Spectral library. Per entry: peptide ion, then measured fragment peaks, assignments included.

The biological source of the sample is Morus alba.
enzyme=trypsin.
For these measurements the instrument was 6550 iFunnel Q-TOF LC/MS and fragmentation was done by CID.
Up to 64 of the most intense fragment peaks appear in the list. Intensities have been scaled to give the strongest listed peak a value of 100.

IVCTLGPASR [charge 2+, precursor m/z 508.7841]
[213.1580,100] (b2), [86.0951,90] (imm(L/I)), [804.4011,84] (y8), [185.1638,79] (a2), [487.2617,45] (y5)
[499.7682,23], [72.0796,22] (imm(V)), [549.7861,19], [430.2386,17] (y4), [200.1392,17]
[228.1353,15], [657.3390,15], [512.2870,14] (b5-H2O), [701.3933,12] (y7), [491.4225,11]
[479.5997,11], [496.9187,11], [118.1037,11], [672.4009,11], [483.7621,11]
[648.8076,11], [264.0952,11], [494.2754,10], [497.9060,10], [101.0693,9]
[640.4592,9], [205.0656,9] (int. CT), [903.4725,9] (y9), [600.3440,9] (y6), [345.3740,9]
[706.9811,9], [219.1477,8], [446.1982,8], [493.9411,8], [375.1976,8]
[105.0615,8], [490.9418,8], [313.1363,8], [443.2431,8], [644.3276,8]
[317.1691,8], [649.8021,8], [768.2909,7], [234.0788,7], [249.4036,7]
[71.0486,7], [744.3469,7], [402.8100,7], [55.0529,7], [531.2980,7]
[281.1299,7], [613.7930,7], [606.2925,7], [605.2893,7], [167.0883,7]
[298.5009,7], [557.2722,7], [238.1203,7], [356.2102,6], [724.3603,6]
[664.3626,6], [453.3476,6], [155.0835,6], [503.2417,6]
Est. probability: 99%